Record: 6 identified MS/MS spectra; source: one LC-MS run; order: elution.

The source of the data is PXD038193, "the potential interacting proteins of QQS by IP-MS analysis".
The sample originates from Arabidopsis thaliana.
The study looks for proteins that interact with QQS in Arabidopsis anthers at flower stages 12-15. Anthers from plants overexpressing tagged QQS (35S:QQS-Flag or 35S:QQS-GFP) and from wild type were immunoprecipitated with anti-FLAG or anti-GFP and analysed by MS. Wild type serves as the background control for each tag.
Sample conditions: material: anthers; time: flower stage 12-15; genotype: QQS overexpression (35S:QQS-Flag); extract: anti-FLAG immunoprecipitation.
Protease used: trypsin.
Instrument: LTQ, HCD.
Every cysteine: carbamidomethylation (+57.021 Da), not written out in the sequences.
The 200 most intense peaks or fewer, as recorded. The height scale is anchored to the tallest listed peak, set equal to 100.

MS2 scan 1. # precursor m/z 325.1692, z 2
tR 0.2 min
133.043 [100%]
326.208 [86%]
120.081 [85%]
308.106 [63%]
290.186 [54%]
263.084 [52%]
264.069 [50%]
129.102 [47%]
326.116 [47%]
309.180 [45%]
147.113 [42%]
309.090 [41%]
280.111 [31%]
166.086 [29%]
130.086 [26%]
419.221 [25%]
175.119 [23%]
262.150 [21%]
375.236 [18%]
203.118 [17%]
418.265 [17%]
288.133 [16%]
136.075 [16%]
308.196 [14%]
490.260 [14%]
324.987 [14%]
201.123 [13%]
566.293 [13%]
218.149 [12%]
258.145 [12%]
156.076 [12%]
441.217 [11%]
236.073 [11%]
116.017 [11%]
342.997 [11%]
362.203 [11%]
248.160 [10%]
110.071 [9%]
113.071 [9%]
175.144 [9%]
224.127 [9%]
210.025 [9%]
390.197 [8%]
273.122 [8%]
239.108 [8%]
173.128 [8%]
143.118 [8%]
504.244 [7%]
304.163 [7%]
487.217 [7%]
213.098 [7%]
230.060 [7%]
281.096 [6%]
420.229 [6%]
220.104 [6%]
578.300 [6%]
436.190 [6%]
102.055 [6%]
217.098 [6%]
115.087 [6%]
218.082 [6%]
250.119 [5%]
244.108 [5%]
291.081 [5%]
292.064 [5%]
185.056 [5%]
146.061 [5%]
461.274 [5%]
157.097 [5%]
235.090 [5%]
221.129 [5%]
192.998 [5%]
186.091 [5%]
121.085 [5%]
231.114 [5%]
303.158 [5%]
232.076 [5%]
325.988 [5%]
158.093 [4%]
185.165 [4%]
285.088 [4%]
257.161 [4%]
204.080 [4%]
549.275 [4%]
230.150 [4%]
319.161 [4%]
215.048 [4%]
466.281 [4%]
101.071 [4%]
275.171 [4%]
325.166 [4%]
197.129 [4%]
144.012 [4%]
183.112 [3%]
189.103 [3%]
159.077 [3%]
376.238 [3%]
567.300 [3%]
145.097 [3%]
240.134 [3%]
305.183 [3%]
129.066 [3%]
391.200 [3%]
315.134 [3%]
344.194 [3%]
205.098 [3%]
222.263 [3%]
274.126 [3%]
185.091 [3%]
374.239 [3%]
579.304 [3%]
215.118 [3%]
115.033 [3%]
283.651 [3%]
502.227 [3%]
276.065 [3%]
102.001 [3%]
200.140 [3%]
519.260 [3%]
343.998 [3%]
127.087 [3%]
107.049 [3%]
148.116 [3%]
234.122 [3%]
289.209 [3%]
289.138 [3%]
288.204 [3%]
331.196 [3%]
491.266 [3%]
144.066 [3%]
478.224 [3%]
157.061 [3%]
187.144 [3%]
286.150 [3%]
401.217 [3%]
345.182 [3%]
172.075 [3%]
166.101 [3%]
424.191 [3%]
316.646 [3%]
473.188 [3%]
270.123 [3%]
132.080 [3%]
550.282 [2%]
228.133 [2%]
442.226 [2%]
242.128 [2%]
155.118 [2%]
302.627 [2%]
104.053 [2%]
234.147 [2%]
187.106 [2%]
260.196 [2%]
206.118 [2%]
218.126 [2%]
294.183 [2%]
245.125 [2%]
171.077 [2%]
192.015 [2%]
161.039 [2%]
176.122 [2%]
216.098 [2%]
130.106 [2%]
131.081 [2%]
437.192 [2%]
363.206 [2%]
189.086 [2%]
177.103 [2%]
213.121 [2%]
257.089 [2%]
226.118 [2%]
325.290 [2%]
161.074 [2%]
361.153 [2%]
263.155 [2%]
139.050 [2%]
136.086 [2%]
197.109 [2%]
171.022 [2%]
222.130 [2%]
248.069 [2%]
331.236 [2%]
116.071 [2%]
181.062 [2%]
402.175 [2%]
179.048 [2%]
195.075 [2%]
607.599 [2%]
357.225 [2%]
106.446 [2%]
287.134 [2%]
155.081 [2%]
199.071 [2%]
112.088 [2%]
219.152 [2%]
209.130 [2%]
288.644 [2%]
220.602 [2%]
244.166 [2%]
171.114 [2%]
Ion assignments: 104.053 [imm. M], 129.102 [y1-H2O], 130.086 [y1-NH3], 130.106 [y1-H2O M+1], 147.113 [y1], 148.116 [y1 M+1], 203.118 [a2], 230.150 [y2-H2O], 231.114 [b2], 248.160 [y2], 270.123 [b3-H2O], 288.133 [b3], 289.138 [b3 M+1], 305.183 [y3], 344.194 [y4-H2O], 345.182 [y4-NH3], 362.203 [y4], 363.206 [y4 M+1], 401.217 [y5-H2O], 402.175 [b5], 419.221 [y5]
Top hit: MVGGGTK
Probability correct: 0.90
Molecular formula: C26H48N8O9S
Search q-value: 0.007
Observed mass: 648.324 Da

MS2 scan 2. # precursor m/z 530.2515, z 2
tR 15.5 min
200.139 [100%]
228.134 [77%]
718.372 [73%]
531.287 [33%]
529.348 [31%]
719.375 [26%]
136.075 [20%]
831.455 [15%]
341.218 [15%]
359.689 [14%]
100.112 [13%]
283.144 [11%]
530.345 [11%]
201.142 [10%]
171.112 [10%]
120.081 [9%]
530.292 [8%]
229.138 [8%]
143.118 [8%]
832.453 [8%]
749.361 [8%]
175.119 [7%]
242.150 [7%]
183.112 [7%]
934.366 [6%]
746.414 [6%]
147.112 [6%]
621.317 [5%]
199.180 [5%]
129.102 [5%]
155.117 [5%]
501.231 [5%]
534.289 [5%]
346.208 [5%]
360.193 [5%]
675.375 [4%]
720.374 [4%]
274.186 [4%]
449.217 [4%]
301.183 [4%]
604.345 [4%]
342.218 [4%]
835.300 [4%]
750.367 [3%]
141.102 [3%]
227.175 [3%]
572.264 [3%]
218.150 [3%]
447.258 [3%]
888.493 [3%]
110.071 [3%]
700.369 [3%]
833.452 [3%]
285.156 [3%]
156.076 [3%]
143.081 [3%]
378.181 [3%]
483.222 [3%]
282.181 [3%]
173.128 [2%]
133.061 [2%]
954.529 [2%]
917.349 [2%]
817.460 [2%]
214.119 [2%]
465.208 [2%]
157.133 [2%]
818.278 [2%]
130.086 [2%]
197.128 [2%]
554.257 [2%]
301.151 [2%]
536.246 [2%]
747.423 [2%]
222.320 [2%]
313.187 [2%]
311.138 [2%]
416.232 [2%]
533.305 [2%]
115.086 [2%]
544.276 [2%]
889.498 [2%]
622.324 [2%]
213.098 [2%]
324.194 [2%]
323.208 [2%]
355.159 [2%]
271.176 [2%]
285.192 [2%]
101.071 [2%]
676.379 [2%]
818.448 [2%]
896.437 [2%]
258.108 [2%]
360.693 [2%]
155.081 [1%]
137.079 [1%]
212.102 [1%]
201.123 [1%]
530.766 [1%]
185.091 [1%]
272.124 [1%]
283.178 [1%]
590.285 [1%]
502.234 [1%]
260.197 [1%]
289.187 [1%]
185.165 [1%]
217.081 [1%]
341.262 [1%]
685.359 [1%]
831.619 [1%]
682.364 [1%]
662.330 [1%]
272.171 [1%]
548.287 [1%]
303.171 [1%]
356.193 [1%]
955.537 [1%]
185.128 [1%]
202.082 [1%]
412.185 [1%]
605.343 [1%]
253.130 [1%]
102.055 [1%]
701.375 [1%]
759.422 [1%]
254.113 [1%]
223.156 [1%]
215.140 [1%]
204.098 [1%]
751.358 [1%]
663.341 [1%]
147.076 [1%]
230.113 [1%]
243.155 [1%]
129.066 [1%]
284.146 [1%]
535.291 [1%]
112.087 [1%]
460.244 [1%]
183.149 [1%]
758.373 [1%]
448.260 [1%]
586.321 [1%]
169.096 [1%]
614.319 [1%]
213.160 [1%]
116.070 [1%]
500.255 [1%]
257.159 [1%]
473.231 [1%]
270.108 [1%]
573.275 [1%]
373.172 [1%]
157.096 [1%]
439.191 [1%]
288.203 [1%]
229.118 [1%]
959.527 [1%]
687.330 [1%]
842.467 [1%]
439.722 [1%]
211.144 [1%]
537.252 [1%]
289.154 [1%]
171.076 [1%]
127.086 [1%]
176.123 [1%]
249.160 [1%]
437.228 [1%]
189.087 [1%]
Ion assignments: 120.081 [imm. F], 129.102 [y1-H2O], 130.086 [y1-NH3], 136.075 [imm. Y], 137.079 [imm. Y M+1], 147.112 [y1], 200.139 [y2-H2O], 201.123 [y2-NH3], 201.142 [y2-H2O M+1], 218.150 [y2], 283.144 [a2], 284.146 [a2 M+1], 311.138 [b2], 378.181 [y3], 449.217 [y4], 548.287 [y5], 662.330 [y6], 749.361 [y7], 750.367 [y7 M+1], 896.437 [y8]
Top hit: YFSNVACAK
Probability correct: 0.90
Molecular formula: C47H70N12O14S
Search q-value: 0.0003
Observed mass: 1058.488 Da

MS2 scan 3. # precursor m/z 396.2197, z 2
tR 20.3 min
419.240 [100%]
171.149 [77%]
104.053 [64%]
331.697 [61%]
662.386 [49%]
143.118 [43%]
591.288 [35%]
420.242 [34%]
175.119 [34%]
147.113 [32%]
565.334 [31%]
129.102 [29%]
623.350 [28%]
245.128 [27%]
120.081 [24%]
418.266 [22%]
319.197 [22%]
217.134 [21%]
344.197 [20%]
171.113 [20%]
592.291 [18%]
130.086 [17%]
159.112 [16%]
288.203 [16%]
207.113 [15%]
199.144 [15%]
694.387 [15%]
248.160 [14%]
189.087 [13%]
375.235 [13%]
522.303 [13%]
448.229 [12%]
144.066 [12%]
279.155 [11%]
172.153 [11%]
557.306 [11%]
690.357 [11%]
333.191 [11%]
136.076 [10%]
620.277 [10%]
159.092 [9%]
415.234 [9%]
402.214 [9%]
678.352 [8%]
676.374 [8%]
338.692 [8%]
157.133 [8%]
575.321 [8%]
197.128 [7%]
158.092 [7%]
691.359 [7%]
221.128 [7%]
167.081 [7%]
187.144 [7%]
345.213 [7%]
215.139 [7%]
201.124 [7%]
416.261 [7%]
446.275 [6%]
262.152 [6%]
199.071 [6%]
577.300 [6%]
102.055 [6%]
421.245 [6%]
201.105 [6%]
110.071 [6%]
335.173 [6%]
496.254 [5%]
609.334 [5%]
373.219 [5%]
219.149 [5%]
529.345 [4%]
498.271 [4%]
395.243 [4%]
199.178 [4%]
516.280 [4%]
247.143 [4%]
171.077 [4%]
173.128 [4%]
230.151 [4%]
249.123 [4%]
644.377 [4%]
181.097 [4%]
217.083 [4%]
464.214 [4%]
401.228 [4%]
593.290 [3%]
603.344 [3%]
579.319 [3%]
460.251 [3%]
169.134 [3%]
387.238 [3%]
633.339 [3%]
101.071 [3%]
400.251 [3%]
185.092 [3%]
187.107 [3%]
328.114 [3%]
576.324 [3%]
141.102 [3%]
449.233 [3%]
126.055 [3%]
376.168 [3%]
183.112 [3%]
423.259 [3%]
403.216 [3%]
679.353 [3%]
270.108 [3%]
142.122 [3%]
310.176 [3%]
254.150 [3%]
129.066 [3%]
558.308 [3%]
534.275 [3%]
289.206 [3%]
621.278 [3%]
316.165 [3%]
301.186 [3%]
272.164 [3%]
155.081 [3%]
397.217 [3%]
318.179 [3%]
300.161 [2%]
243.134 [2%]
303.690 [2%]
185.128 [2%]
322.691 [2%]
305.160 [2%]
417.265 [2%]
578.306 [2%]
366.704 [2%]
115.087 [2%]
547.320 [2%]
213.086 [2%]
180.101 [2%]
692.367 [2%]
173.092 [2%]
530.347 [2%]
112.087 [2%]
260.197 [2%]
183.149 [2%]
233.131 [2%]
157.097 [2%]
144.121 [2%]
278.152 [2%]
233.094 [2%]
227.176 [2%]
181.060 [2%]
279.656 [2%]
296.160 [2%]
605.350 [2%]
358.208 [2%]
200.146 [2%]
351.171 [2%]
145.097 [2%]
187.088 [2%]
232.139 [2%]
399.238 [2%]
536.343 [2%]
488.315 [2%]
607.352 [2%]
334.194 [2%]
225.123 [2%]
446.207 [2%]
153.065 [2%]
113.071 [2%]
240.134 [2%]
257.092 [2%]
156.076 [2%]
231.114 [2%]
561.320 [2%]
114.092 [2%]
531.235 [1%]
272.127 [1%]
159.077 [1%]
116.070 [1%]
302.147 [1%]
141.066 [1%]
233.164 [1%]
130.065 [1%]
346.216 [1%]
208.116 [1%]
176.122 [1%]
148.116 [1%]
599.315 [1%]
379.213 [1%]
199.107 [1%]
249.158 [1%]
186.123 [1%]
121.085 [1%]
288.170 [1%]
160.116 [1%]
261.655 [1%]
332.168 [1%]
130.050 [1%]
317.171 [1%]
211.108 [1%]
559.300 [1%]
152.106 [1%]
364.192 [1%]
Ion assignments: 102.055 [imm. E], 104.053 [imm. M], 129.102 [y1-H2O], 130.086 [y1-NH3], 147.113 [y1], 148.116 [y1 M+1], 187.144 [a2], 197.128 [b2-H2O], 215.139 [b2], 278.152 [y2], 335.173 [y3], 446.207 [y4-H2O], 464.214 [y4], 577.300 [y5], 578.306 [y5 M+1], 678.352 [y6], 679.353 [y6 M+1]
Top hit: LTIEGMK
Probability correct: 0.90
Molecular formula: C34H62N8O11S
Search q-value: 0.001
Observed mass: 790.425 Da

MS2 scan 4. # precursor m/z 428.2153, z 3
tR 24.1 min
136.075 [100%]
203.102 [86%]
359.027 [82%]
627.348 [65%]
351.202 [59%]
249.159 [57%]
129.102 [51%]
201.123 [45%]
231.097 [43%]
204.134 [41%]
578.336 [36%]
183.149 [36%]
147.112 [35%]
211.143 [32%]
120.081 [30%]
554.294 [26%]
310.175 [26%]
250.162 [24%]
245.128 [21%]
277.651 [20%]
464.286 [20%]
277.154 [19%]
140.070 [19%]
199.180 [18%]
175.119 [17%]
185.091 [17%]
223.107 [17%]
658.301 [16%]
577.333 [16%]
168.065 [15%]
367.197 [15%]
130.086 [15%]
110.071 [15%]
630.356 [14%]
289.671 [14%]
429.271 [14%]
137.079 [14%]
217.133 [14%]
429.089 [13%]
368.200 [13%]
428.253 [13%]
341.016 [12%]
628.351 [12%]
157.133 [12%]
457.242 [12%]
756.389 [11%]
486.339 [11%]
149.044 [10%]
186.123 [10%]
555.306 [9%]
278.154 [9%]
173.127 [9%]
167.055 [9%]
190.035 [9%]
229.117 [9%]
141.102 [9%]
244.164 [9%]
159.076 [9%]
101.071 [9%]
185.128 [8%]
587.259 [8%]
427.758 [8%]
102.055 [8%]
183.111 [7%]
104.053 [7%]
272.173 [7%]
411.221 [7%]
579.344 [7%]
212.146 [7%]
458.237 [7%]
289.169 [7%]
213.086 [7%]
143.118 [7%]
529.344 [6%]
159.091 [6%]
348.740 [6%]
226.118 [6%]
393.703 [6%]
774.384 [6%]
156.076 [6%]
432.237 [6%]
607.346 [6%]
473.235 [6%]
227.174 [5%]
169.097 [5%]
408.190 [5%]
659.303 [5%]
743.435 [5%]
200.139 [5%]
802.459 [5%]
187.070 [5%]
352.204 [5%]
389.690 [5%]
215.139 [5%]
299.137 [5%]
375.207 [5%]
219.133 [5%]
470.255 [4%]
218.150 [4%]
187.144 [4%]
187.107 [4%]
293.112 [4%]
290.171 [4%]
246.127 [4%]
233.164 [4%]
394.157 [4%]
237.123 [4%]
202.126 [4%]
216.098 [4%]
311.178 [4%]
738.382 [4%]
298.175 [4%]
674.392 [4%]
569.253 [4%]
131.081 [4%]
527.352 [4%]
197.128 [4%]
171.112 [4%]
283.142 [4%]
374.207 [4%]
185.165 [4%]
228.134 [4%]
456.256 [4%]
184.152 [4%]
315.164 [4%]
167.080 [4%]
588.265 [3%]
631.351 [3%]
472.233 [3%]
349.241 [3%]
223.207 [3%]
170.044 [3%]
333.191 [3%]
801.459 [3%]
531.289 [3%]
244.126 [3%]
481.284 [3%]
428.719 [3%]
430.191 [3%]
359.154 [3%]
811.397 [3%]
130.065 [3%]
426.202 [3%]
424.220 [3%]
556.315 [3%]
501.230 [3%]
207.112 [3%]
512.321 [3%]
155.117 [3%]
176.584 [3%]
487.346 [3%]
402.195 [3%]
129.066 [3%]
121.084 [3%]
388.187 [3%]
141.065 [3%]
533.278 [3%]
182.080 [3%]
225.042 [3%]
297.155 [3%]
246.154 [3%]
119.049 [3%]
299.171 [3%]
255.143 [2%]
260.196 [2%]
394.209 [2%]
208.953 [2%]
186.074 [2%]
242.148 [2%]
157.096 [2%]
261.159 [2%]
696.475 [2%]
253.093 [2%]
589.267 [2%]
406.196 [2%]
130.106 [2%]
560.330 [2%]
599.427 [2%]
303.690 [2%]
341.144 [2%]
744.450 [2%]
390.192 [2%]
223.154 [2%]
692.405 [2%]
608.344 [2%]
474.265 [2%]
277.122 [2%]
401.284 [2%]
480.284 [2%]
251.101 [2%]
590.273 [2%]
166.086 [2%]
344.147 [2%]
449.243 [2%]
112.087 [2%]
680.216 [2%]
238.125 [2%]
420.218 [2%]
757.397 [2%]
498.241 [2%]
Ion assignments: 120.081 [imm. F], 121.084 [imm. F M+1], 129.102 [y1-H2O], 130.086 [y1-NH3], 130.106 [y1-H2O M+1], 136.075 [imm. Y], 137.079 [imm. Y M+1], 147.112 [y1], 201.123 [a2], 202.126 [a2 M+1], 229.117 [b2], 277.651 [y4(2+)], 278.154 [y4(2+) M+1], 310.175 [y2], 311.178 [y2 M+1], 315.164 [int(KDA)], 344.147 [b3], 359.154 [int(DKD)], 408.190 [int(PFY)], 430.191 [int(DKDA)], 457.242 [y3], 472.233 [b4], 554.294 [y4], 569.253 [b5-H2O], 587.259 [b5], 588.265 [b5 M+1], 589.267 [b5 M+2], 658.301 [b6], 659.303 [b6 M+1], 811.397 [y7]
Top hit: DLDKDAAPFYK
Probability correct: 0.99
Molecular formula: C59H87N13O19
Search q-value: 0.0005
Observed mass: 1281.624 Da

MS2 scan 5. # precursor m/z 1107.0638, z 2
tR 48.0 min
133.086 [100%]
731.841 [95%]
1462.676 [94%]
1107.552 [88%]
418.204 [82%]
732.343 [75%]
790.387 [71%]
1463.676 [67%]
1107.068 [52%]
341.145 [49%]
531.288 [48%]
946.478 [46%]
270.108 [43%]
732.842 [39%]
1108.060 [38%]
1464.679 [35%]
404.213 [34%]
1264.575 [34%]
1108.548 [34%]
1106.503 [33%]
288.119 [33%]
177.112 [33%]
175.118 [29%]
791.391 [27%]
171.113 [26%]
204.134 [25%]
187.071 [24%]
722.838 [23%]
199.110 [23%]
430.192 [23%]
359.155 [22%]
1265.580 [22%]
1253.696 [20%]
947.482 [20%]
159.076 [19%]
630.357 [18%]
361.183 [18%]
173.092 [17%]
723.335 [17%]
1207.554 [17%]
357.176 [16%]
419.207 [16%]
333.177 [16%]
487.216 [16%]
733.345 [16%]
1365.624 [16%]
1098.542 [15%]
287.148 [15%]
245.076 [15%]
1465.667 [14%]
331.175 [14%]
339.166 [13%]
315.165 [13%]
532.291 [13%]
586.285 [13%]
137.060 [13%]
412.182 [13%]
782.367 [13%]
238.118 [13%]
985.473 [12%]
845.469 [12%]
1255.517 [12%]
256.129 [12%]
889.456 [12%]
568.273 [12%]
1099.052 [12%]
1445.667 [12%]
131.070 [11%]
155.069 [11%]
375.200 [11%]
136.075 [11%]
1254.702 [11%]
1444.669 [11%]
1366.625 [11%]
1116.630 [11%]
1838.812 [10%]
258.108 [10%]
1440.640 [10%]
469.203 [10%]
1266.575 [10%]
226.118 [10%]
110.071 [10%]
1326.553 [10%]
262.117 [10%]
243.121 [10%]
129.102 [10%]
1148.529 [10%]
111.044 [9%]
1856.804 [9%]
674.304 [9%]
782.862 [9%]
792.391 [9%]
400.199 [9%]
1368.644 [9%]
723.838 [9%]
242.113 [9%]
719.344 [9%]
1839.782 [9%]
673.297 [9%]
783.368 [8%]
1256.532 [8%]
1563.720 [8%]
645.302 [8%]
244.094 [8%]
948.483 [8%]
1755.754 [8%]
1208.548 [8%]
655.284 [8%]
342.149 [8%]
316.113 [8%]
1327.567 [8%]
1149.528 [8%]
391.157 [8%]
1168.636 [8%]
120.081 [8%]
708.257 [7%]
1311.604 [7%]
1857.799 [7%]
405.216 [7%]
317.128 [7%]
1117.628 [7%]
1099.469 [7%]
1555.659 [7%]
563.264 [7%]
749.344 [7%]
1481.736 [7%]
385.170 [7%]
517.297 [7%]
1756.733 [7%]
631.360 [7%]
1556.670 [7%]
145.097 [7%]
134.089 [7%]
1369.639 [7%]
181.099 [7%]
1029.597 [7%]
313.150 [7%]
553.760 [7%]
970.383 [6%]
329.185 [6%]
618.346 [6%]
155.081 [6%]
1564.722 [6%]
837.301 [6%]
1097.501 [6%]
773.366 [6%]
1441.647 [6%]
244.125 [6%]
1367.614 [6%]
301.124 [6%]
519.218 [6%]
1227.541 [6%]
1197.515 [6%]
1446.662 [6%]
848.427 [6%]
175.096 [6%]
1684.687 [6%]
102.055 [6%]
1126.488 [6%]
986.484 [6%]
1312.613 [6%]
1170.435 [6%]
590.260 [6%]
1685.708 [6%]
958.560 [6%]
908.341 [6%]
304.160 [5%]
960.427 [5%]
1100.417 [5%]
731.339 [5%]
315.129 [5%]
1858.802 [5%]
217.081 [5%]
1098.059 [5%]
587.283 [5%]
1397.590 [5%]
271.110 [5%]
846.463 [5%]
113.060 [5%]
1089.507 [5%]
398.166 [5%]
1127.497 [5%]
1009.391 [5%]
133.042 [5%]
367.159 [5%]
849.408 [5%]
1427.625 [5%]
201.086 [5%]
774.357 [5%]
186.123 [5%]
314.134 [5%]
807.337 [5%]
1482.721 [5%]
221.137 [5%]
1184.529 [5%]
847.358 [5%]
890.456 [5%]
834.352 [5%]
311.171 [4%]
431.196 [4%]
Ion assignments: 102.055 [imm. E], 110.071 [imm. H], 120.081 [imm. F], 129.102 [y1-H2O], 186.123 [y2-H2O], 204.134 [y2], 262.117 [b2], 315.165 [y3-H2O], 333.177 [y3], 391.157 [b3], 404.213 [y4], 405.216 [y4 M+1], 517.297 [y5], 519.218 [b4], 590.260 [b5], 618.346 [y6], 845.469 [y8], 847.358 [b7], 958.560 [y9], 960.427 [b8], 1029.597 [y10], 1097.501 [b9], 1098.059 [parent-H2O(2+)], 1098.542 [parent-NH3(2+)], 1099.052 [parent-NH3(2+) M+1], 1107.068 [parent(2+)], 1116.630 [y11], 1117.628 [y11 M+1], 1184.529 [b10], 1253.696 [y12], 1254.702 [y12 M+1], 1368.644 [b12], 1369.639 [b12 M+1], 1481.736 [b13]
Top hit: FNEQAEQIHSAIINTIAEGK
Probability correct: 0.90
Molecular formula: C96H153N27O33
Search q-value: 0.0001
Observed mass: 2212.113 Da
Likely co-fragmented peptide: DATAAGVYVHYYEDEATPTGTCGVCVLGGER (3+, m/z 1106.83): 175.118 [y1], 187.071 [b2], 288.119 [b3], 304.160 [y2], 359.155 [b4], 361.183 [y3], 418.204 [y4], 430.192 [b5], 487.216 [b6], 531.288 [y5], 586.285 [b7], 630.357 [y6], 749.344 [b8], 790.387 [y7], 889.456 [y8], 946.478 [y9], 985.473 [b10], 1106.503 [y10], 1148.529 [b11], 1207.554 [y11], 1264.575 [y12], 1311.604 [b12], 1365.624 [y13], 1440.640 [b13], 1462.676 [y14], 1555.659 [b14], 1563.720 [y15], 1755.754 [b16], 1856.804 [b17]

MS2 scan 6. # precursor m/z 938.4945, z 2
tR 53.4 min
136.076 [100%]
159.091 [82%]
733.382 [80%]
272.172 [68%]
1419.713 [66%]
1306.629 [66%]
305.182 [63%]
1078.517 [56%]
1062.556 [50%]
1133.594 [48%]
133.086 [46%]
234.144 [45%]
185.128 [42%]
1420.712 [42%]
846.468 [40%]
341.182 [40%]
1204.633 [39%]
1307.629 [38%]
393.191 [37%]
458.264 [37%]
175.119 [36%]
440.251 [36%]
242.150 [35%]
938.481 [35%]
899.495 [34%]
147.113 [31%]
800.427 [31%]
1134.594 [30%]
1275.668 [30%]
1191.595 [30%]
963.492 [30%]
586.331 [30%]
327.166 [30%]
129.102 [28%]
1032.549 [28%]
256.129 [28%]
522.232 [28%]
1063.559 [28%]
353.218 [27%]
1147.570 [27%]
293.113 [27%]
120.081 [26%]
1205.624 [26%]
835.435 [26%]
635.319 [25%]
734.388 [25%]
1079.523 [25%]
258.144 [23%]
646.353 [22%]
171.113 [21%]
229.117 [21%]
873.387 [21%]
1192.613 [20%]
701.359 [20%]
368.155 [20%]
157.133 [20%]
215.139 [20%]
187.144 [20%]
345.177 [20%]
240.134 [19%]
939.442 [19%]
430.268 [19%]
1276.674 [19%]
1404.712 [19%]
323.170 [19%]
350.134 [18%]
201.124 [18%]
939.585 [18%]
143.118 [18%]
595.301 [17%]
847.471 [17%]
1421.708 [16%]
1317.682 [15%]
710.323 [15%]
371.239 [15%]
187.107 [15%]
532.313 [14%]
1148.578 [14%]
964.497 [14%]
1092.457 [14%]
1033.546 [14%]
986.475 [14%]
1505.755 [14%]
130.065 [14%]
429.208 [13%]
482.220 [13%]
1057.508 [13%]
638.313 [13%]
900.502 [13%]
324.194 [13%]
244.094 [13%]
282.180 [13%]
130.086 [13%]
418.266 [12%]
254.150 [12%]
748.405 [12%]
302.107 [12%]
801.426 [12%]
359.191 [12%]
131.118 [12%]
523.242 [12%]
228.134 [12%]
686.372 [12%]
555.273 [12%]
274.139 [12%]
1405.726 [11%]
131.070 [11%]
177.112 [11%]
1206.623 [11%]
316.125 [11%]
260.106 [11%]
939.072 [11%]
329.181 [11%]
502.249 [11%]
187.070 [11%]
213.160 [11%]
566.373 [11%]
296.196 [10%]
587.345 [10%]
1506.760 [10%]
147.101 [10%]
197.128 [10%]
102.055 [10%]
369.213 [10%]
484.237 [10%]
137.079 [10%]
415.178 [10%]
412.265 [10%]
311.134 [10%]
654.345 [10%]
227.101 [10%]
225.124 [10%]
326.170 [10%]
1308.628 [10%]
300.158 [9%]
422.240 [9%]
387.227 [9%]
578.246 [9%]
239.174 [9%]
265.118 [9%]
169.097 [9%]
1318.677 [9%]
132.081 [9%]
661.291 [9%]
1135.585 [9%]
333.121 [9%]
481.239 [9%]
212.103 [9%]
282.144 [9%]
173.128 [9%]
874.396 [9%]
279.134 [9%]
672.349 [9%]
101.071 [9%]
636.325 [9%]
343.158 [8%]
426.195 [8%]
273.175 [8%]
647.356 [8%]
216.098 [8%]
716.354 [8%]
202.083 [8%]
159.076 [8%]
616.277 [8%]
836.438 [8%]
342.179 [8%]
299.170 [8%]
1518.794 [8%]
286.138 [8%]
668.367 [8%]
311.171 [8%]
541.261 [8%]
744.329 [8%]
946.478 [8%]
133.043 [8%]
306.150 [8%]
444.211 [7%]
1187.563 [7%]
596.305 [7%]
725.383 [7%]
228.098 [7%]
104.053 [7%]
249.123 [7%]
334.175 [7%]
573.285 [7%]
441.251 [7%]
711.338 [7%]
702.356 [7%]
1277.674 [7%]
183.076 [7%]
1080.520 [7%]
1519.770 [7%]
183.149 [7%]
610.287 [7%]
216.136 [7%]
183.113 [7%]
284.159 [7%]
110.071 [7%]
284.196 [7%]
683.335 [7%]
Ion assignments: 101.071 [imm. Q], 102.055 [imm. E], 136.076 [imm. Y], 137.079 [imm. Y M+1], 143.118 [a2], 171.113 [b2], 175.119 [y1], 240.134 [b3-H2O], 258.144 [b3], 272.172 [y2], 273.175 [y2 M+1], 284.159 [int(SVP)], 334.175 [int(AYV)], 353.218 [b4-H2O], 371.239 [y3], 586.331 [y5], 654.345 [b7-H2O], 672.349 [b7], 701.359 [y6], 702.356 [y6 M+1], 725.383 [b8-H2O], 800.427 [y7], 801.426 [y7 M+1], 899.495 [y8], 900.502 [y8 M+1], 1062.556 [y9], 1063.559 [y9 M+1], 1133.594 [y10], 1134.594 [y10 M+1], 1204.633 [y11], 1275.668 [y12], 1276.674 [y12 M+1], 1277.674 [y12 M+2], 1404.712 [y13], 1405.726 [y13 M+1], 1505.755 [b15], 1506.760 [b15 M+1]
Top hit: GLSLTEAAAYVVDQSVPR
Probability correct: 0.99
Molecular formula: C82H134N22O28
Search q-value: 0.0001
Observed mass: 1874.974 Da